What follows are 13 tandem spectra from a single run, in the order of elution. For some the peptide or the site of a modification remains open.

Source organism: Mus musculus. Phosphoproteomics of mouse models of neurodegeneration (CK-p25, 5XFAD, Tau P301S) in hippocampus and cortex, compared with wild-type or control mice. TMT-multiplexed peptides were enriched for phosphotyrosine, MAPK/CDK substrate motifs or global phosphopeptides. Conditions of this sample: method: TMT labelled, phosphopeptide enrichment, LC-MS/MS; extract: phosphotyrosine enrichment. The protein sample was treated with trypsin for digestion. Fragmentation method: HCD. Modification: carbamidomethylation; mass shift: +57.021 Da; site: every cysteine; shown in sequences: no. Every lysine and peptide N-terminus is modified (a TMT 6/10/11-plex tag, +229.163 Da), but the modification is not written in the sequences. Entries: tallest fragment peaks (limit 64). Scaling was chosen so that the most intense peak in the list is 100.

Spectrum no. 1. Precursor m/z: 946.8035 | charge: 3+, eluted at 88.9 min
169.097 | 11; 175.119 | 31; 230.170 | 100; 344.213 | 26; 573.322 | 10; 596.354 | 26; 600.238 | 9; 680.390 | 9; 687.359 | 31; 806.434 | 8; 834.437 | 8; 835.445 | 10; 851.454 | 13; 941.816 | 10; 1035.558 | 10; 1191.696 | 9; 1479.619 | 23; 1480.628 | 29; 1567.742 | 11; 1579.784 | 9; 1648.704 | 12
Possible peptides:
  NTQNFKPAPATNTQNY[Phospho]ATYR: weak
  NTQNFKPAPATNTQNYATY[Phospho]R: very weak
The fragments leave the site open.
Marked peaks, assuming the first: 169.10 is PA internal | 175.12 is y1 | 230.17 is tag ion | 344.21 is b1 | 573.32 is b3 | 596.35 is b6^2 | 680.39 is b8^2 | 687.36 is b4 | 806.43 is b11-NH3^2 | 834.44 is b5 | 1191.70 is b6 | 1479.62 is y12 | 1480.63 is y12+i

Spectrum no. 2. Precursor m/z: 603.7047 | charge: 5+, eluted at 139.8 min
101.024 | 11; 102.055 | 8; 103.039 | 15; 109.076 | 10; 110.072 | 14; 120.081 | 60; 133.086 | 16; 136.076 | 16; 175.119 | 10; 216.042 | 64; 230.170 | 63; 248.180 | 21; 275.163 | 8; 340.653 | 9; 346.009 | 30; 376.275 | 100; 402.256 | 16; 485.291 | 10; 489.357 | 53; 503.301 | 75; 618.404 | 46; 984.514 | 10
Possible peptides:
  ATTPPNQGRPDS[Phospho]PVY[Phospho]ANLQELK: weak
Marked peaks: 102.06 is imm(E) | 136.08 is imm(Y) | 216.04 is imm(Y(ph)) | 230.17 is tag ion | 376.28 is y1 | 402.26 is b2 | 485.29 is b3-H2O | 489.36 is y2 | 503.30 is b3 | 618.40 is y3

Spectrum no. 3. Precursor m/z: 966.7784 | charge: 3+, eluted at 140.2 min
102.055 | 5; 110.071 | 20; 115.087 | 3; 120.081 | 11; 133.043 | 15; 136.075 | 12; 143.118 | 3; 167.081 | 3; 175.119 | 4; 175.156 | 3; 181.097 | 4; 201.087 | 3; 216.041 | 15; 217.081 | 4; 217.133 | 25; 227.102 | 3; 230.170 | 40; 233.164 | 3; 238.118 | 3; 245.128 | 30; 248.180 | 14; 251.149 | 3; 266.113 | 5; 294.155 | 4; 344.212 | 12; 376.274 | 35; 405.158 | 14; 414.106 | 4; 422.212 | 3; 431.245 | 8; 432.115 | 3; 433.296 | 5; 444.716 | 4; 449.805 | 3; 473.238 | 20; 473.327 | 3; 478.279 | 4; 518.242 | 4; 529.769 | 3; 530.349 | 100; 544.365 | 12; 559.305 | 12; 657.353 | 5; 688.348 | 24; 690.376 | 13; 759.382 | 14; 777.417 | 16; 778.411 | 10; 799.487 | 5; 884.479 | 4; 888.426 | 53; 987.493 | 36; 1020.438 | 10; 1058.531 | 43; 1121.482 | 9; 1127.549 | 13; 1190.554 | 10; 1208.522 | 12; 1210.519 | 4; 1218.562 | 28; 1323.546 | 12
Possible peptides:
  NSQEAEVACPFIDSTY[Phospho]SCPGK: very strong
Taxon: Mus musculus
Marked peaks: 102.06 is imm(E) | 120.08 is imm(F) | 133.04 is imm(C(cam)) | 136.08 is imm(Y) | 201.09 is EA internal | 216.04 is imm(Y(ph)) | 217.13 is PF-CO internal | 230.17 is tag ion | 245.13 is PF internal | 344.21 is b1 | 376.27 is y1 | 405.16 is CPF internal | 414.11 is STY[Phospho]-H2O internal | 431.25 is b2 | 432.12 is STY[Phospho] internal | 433.30 is y2 | 473.24 is PFID internal | 518.24 is CPFI internal | 530.35 is y3 | 559.31 is b3 | 688.35 is b4 | 690.38 is y4 | 759.38 is b5 | 777.42 is y5 | 888.43 is b6 | 987.49 is b7 | 1020.44 is y6 | 1058.53 is b8 | 1121.48 is y7 | 1208.52 is y8 | 1218.56 is b9 | 1323.55 is y9

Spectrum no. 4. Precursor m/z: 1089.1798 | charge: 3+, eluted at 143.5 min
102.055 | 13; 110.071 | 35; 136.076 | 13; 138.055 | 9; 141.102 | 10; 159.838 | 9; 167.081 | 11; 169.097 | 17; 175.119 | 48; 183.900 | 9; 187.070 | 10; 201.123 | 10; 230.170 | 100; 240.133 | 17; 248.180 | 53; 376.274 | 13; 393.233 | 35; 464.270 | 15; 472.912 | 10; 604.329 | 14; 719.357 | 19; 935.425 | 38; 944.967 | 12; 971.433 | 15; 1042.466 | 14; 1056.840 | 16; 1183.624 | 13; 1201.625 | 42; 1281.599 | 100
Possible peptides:
  YAAS[Phospho]DSEPERDELLVPAAAGPY[Phospho]ATVQR: weak
  YAASDS[Phospho]EPERDELLVPAAAGPY[Phospho]ATVQR: very weak
  YAAS[Phospho]DSEPERDELLVPAAAGPYAT[Phospho]VQR: very weak
The fragments leave the site open.
Taxon: Mus musculus
Marked peaks, assuming the first: 102.06 is imm(E) | 136.08 is imm(Y) | 141.10 is PA-CO internal | 169.10 is PA internal | 175.12 is y1 | 201.12 is TV internal | 230.17 is tag ion | 240.13 is PAA internal | 393.23 is b1 | 464.27 is b2 | 604.33 is b4-H3PO4 | 719.36 is b5-H3PO4 | 935.43 is b7-H3PO4 | 971.43 is y8 | 1042.47 is y9 | 1281.60 is y12

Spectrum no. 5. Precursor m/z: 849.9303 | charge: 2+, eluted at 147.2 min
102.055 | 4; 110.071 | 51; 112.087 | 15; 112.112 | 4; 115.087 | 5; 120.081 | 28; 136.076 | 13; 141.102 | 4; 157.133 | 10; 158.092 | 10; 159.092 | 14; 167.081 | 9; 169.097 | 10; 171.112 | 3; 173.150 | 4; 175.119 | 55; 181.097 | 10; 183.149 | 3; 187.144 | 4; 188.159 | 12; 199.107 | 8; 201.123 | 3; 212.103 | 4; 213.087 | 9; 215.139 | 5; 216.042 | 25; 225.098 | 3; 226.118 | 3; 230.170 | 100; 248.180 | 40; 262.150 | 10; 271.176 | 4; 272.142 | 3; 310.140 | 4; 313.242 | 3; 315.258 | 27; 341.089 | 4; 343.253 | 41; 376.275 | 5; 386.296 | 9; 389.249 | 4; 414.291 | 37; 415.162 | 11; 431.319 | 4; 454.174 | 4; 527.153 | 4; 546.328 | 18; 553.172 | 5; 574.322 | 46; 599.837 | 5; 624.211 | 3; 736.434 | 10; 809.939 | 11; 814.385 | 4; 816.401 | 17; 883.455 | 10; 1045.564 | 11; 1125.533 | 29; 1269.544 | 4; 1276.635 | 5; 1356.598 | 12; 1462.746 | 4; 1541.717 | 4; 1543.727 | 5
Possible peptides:
  LACPPDY[Phospho]ALTLR: very strong
Taxon: Mus musculus
Marked peaks: 112.09 is imm(R-NH3) | 136.08 is imm(Y) | 158.09 is y1-NH3 | 175.12 is y1 | 216.04 is imm(Y(ph)) | 230.17 is tag ion | 271.18 is y2-NH3 | 310.14 is PPD internal | 315.26 is a1 | 343.25 is b1 | 386.30 is a2 | 389.25 is y3 | 414.29 is b2 | 527.15 is PDY[Phospho]A internal | 546.33 is a3 | 553.17 is PPDY[Phospho] internal | 574.32 is b3 | 816.40 is y6 | 883.46 is b6 | 1125.53 is y9 | 1356.60 is y11

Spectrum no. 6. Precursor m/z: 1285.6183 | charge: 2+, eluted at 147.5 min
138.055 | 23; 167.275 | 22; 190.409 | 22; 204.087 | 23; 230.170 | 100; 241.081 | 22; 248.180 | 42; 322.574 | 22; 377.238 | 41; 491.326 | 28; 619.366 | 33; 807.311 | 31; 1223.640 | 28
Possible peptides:
  FIEAGQY[Phospho]NDNLYGTSVQSVR: weak
Marked peaks: 230.17 is tag ion | 377.24 is b1 | 619.37 is b3 | 1223.64 is y11

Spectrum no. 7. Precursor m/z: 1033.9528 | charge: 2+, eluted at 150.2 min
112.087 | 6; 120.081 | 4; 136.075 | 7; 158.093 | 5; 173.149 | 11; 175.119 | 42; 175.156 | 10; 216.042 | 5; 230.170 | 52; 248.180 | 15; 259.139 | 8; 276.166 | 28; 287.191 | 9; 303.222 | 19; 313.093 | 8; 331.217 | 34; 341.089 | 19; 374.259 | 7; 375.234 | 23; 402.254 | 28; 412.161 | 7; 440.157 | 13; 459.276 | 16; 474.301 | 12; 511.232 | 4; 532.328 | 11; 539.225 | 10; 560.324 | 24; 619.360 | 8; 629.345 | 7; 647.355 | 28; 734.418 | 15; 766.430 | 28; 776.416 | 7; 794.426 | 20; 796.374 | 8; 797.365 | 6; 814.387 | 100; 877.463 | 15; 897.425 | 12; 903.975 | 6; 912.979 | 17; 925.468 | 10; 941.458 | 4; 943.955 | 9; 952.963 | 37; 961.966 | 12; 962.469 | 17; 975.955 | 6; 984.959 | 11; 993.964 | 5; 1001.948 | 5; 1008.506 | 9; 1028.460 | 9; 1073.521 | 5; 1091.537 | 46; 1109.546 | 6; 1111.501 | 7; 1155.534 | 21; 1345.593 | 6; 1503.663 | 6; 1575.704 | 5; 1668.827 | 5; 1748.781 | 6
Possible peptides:
  TAGTSFM[Oxidation]MT[Phospho]PY[Phospho]VVTR: very strong
Marked peaks: 112.09 is imm(R-NH3) | 120.08 is imm(F) | 136.08 is imm(Y) | 158.09 is y1-NH3 | 175.12 is y1 | 216.04 is imm(Y(ph)) | 230.17 is tag ion | 259.14 is y2-NH3 | 276.17 is y2 | 303.22 is a1 | 313.09 is PY[Phospho]-CO internal | 331.22 is b1 | 341.09 is PY[Phospho] internal | 374.26 is a2 | 375.23 is y3 | 402.25 is b2 | 440.16 is PY[Phospho]V internal | 459.28 is b3 | 474.30 is y4 | 532.33 is a4 | 539.23 is PY[Phospho]VV internal | 560.32 is b4 | 619.36 is a5 | 629.35 is b5-H2O | 647.36 is b5 | 766.43 is a6 | 776.42 is b6-H2O | 794.43 is b6 | 796.37 is y6-H2O | 797.37 is y6-NH3 | 814.39 is y6 | 877.46 is b7-CH4SO | 897.43 is y7-H3PO4 | 941.46 is b7 | 984.96 is precursor-H3PO4^2 | 1001.95 is precursor-CH4SO^2 | 1008.51 is b8-CH4SO | 1028.46 is y8-H3PO4 | 1155.53 is b9-H3PO4

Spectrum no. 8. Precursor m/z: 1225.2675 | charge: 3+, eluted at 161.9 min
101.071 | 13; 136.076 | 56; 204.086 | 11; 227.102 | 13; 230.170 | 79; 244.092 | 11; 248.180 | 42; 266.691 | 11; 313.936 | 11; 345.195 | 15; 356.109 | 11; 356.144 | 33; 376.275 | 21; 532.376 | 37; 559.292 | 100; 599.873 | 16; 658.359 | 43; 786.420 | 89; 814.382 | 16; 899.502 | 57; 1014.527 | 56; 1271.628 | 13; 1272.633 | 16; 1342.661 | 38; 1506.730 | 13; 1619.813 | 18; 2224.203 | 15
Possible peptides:
  DVDVQIDQEAYLPEEIAGGVEIY[Phospho]NGDRK: moderate
  DVDVQIDQEAY[Phospho]LPEEIAGGVEIYNGDRK: very weak
The fragments leave the site open.
Taxon: Mus musculus
Marked peaks, assuming the first: 101.07 is imm(Q) | 136.08 is imm(Y) | 227.10 is PE internal | 230.17 is tag ion | 244.09 is DQ internal | 266.69 is y2^2 | 345.20 is b1 | 356.14 is PEE internal | 376.28 is y1 | 532.38 is y2 | 559.29 is b3 | 658.36 is b4 | 786.42 is b5 | 899.50 is b6 | 1014.53 is b7 | 1271.63 is b9 | 1272.63 is b9+i | 1342.66 is b10

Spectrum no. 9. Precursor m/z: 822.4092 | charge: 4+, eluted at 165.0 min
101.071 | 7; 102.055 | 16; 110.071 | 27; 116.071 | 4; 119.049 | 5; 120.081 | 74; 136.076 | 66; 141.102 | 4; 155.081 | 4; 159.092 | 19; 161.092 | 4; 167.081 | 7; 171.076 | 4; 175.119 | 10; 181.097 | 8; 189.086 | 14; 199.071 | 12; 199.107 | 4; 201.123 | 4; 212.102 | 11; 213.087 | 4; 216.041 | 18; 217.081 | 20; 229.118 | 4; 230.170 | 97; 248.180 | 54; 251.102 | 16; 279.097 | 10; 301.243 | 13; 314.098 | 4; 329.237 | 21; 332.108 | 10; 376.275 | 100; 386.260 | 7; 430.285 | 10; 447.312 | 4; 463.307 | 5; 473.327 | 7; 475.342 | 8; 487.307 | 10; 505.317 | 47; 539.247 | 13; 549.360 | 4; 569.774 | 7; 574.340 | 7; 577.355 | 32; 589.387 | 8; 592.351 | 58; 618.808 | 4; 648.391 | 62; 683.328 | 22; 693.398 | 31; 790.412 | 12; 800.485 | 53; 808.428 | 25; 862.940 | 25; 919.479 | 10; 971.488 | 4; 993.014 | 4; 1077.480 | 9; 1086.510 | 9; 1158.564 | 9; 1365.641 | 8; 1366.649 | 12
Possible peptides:
  VTFAPTY[Phospho]KYDLFSEDYDTSEK: weak
  VTFAPTYKY[Phospho]DLFSEDYDTSEK: very weak
The fragments leave the site open.
Taxon: Mus musculus
Marked peaks, assuming the first: 102.06 is imm(E) | 120.08 is imm(F) | 136.08 is imm(Y) | 161.09 is TS-CO internal | 171.08 is TS-H2O internal | 181.10 is PT-H2O internal | 189.09 is TS internal | 199.07 is SE-H2O internal | 199.11 is PT internal | 201.12 is DL-CO internal | 216.04 is imm(Y(ph)) | 217.08 is SE internal | 229.12 is DL internal | 230.17 is tag ion | 251.10 is YD-CO internal | 279.10 is YD internal | 301.24 is a1 | 314.10 is SED-H2O internal | 329.24 is b1 | 332.11 is SED internal | 376.28 is y1 | 430.29 is b2 | 487.31 is y2-H2O | 505.32 is y2 | 539.25 is YDLF internal | 549.36 is a3 | 574.34 is y3-H2O | 577.36 is b3 | 592.35 is y3 | 648.39 is b4 | 693.40 is y4 | 790.41 is y5-H2O | 808.43 is y5 | 862.94 is b10^2 | 919.48 is b11^2 | 971.49 is y6 | 993.01 is b12^2 | 1077.48 is PTY[Phospho]KYD internal | 1086.51 is y7 | 1158.56 is b15^2

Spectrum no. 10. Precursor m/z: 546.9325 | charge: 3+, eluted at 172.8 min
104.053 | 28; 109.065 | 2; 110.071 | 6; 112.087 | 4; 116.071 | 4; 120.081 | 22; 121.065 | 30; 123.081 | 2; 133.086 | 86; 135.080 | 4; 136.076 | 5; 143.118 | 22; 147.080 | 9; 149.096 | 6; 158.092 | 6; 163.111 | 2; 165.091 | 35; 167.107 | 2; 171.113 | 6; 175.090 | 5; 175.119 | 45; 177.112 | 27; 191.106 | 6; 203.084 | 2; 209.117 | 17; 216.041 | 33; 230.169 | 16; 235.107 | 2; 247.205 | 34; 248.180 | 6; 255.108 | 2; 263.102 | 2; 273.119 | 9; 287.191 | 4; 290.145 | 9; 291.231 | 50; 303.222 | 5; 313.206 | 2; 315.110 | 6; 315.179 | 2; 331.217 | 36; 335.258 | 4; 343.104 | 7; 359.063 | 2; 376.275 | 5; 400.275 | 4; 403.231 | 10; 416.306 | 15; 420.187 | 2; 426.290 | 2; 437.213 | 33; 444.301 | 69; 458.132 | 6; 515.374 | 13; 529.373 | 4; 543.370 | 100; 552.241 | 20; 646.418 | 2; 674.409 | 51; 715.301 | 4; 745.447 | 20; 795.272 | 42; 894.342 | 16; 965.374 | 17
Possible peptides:
  TLVMAVY[Phospho]DFDR: very strong
Taxon: Mus musculus
Marked peaks: 104.05 is imm(M) | 112.09 is imm(R-NH3) | 120.08 is imm(F) | 136.08 is imm(Y) | 143.12 is AV-CO internal | 158.09 is y1-NH3 | 171.11 is AV internal | 175.09 is MA-CO internal | 175.12 is y1 | 203.08 is MA internal | 216.04 is imm(Y(ph)) | 230.17 is tag ion | 235.11 is DF-CO internal | 263.10 is DF internal | 273.12 is y2-NH3 | 290.15 is y2 | 303.22 is a1 | 315.11 is VY[Phospho]-CO internal | 331.22 is b1 | 343.10 is VY[Phospho] internal | 359.06 is Y[Phospho]D internal | 416.31 is a2 | 420.19 is y3-NH3 | 426.29 is b2-H2O | 437.21 is y3 | 444.30 is b2 | 458.13 is VY[Phospho]D internal | 515.37 is a3 | 543.37 is b3 | 552.24 is y4 | 646.42 is a4 | 674.41 is b4 | 745.45 is b5 | 795.27 is y5 | 894.34 is y6 | 965.37 is y7

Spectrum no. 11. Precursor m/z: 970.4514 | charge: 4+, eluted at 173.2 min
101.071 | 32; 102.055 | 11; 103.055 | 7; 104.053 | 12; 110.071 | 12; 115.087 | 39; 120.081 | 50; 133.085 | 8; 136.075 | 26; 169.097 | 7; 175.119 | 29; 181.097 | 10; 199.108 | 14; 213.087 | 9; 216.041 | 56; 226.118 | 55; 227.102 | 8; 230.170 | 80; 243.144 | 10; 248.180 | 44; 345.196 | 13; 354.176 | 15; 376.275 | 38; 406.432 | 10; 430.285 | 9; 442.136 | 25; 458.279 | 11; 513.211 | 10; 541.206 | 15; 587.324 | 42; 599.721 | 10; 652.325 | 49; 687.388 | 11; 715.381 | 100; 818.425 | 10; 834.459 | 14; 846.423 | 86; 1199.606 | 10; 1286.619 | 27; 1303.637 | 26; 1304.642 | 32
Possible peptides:
  DIEQMPQQPTY[Phospho]VQALFDFDPQEDGELGFRR: moderate
  DIEQMPQQPT[Phospho]YVQALFDFDPQEDGELGFRR: very weak
The fragments leave the site open.
Taxon: Mus musculus
Marked peaks, assuming the first: 101.07 is imm(Q) | 102.06 is imm(E) | 104.05 is imm(M) | 120.08 is imm(F) | 136.08 is imm(Y) | 175.12 is y1 | 181.10 is PT-H2O internal | 199.11 is PT internal | 213.09 is DP internal | 216.04 is imm(Y(ph)) | 226.12 is PQ internal | 230.17 is tag ion | 345.20 is b1 | 354.18 is PQQ internal | 430.29 is a2 | 442.14 is PTY[Phospho] internal | 458.28 is b2 | 541.21 is PTY[Phospho]V internal | 587.32 is b3 | 652.33 is y11^2 | 687.39 is a4 | 715.38 is b4 | 818.43 is a5 | 834.46 is y7 | 846.42 is b5 | 1286.62 is y11-NH3 | 1303.64 is y11 | 1304.64 is y11+i

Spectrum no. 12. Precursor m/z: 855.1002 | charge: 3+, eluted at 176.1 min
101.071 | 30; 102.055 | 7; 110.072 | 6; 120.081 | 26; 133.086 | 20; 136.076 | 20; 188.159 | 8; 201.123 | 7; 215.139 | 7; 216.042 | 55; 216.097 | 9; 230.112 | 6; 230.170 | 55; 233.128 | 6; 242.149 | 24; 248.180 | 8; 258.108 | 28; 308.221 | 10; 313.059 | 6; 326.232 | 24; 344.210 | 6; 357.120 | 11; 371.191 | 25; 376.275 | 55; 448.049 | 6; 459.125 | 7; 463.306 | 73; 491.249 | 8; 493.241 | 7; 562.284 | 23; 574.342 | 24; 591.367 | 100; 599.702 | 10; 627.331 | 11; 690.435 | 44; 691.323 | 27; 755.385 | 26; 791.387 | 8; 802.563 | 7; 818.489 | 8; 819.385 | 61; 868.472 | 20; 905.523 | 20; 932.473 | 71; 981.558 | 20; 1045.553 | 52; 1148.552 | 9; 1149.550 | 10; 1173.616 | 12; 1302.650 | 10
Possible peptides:
  NM[Oxidation]AEQIIQEIY[Phospho]SQVQSK: very strong
Taxon: Mus musculus
Marked peaks: 101.07 is imm(Q) | 102.06 is imm(E) | 136.08 is imm(Y) | 216.04 is imm(Y(ph)) | 216.10 is SQ internal | 230.11 is EQ-CO internal | 230.17 is tag ion | 242.15 is QI internal | 258.11 is EQ internal | 344.21 is b1 | 357.12 is IY[Phospho] internal | 371.19 is EQI internal | 376.28 is y1 | 459.13 is Y[Phospho]SQ internal | 463.31 is y2 | 491.25 is b2 | 562.28 is b3 | 574.34 is y3-NH3 | 591.37 is y3 | 627.33 is b4-CH4SO | 690.44 is y4 | 691.32 is b4 | 755.39 is b5-CH4SO | 791.39 is a5 | 818.49 is y5 | 819.39 is b5 | 868.47 is b6-CH4SO | 905.52 is y6 | 932.47 is b6 | 981.56 is b7-CH4SO | 1045.55 is b7 | 1148.55 is y7 | 1149.55 is y7+i | 1173.62 is b8 | 1302.65 is b9

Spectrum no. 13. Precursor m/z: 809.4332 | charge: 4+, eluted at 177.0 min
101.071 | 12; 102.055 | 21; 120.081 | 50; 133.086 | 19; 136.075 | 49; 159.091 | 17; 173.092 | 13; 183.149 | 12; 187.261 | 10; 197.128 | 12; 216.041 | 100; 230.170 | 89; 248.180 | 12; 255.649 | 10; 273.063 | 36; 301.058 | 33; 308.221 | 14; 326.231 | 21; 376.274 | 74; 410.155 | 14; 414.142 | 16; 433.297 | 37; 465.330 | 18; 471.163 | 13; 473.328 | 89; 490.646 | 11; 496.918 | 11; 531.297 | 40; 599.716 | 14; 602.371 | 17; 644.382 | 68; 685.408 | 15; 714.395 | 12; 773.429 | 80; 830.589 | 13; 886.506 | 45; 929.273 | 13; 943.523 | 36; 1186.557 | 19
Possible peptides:
  ETAIELGY[Phospho]LTAEQFDEWVKPK: strong
Marked peaks: 101.07 is imm(Q) | 102.06 is imm(E) | 120.08 is imm(F) | 136.08 is imm(Y) | 159.09 is imm(W) | 173.09 is TA internal | 216.04 is imm(Y(ph)) | 230.17 is tag ion | 273.06 is GY[Phospho]-CO internal | 301.06 is GY[Phospho] internal | 376.27 is y1 | 414.14 is LGY[Phospho] internal | 465.33 is y4^2 | 473.33 is y2 | 531.30 is b3 | 644.38 is b4 | 773.43 is b5 | 830.59 is y3 | 886.51 is b6 | 943.52 is b7 | 1186.56 is b8